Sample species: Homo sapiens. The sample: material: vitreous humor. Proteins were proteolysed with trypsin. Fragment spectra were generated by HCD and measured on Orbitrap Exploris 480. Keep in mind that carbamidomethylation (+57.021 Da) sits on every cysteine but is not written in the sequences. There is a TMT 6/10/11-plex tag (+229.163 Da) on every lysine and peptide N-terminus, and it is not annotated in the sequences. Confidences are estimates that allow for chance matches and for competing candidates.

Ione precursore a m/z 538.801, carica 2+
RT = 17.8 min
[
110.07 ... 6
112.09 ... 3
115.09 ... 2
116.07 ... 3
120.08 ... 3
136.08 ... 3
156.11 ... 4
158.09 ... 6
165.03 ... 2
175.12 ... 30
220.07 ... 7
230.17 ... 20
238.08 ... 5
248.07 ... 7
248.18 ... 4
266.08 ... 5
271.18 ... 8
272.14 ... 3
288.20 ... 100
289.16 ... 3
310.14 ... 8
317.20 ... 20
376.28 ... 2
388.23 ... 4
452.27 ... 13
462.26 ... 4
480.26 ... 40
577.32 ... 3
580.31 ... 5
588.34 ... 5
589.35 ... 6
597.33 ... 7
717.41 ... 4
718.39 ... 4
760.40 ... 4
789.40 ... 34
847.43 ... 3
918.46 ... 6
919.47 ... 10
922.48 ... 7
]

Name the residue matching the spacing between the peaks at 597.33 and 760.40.
The two peaks differ by 163.07; this matches tyrosine (Y), residue mass 163.06.

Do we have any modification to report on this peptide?
No, nothing to report.

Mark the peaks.
  112.09 imm(R-NH3)
  136.08 imm(Y)
  158.09 y1-NH3
  175.12 y1
  230.17 cleaved tag
  271.18 y2-NH3
  288.20 y2
  310.14 int PPD
  317.20 b1
  452.27 a2
  462.26 b2-H2O
  480.26 b2
  577.32 b3
  580.31 y5-NH3
  597.33 y5
  760.40 y6
  789.40 b5

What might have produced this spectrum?
SYPPDLR [high]